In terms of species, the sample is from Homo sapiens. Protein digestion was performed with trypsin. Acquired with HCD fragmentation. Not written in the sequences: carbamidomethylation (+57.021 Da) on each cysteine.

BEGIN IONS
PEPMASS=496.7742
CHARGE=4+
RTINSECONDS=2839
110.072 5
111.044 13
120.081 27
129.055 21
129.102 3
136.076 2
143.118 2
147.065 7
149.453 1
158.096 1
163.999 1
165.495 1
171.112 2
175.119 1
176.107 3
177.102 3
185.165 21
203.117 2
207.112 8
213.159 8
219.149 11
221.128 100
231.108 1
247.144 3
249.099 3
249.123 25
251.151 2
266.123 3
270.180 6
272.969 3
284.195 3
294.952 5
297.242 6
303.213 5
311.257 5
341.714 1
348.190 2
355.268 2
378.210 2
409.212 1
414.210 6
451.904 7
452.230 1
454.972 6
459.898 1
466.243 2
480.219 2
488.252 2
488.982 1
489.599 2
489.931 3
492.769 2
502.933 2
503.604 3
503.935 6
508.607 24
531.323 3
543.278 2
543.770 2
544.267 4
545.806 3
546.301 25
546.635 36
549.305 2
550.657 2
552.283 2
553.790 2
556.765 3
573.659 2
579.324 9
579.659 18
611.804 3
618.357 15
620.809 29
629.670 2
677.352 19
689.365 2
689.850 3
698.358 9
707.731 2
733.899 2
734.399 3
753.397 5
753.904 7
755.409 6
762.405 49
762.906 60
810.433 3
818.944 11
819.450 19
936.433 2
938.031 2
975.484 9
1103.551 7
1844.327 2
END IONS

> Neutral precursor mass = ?
A neutral mass of 1983.068 Da follows from (m/z − 1.00728) × 4.

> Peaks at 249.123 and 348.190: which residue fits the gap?
Difference 99.067, in line with valine (V) (residue mass 99.068).

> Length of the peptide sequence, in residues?
Residues: 17.

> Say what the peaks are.
303.213 = y2 | 531.323 = y4 | 618.357 = y5 | 755.409 = y6 | 378.210 = y6^2 | 488.252 = y8^2 | 1103.551 = y9 | 552.283 = y9^2 | 620.809 = y10^2 | 414.210 = y10^3 | 677.352 = y11^2 | 451.904 = y11^3 | 733.899 = y12^2 | 489.599 = y12^3 | 762.405 = y13^2 | 508.607 = y13^3 | 818.944 = y14^2 | 546.301 = y14^3 | 579.324 = y15^3 | 249.123 = b2 | 348.190 = b3 | 129.102 = y1-H2O | 543.278 = y9-H2O^2 | 543.770 = y9-NH3^2 | 611.804 = y10-H2O^2 | 753.397 = y13-H2O^2 | 810.433 = y14-NH3^2 | 231.108 = b2-H2O | 221.128 = a2 | 143.118 = LG-CO internal | 171.112 = LG internal | 185.165 = VL-CO internal | 213.159 = VL internal | 219.149 = FV-CO internal | 247.144 = FV internal | 251.151 = LH internal | 266.123 = HQ internal | 270.180 = VLG internal | 284.195 = LGL internal | 110.072 = H immonium | 120.081 = F immonium | 136.076 = Y immonium | 489.931 = y12^3+i | 546.635 = y14^3+i | 579.659 = y15^3+i | 734.399 = y12^2+i | 753.904 = y13-H2O^2+i | 762.906 = y13^2+i | 819.450 = y14^2+i

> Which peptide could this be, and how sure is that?
TFVLGLLHQGYHSLDRK (99%)

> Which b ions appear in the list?
b2 and b3.

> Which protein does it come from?
Ubiquitin carboxyl-terminal hydrolase 38 (USP38, Q8NB14), residues 83 to 99.

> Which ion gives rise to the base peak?
m/z 221.128: a2, the first 2 residues (TF), charge 1+, minus CO.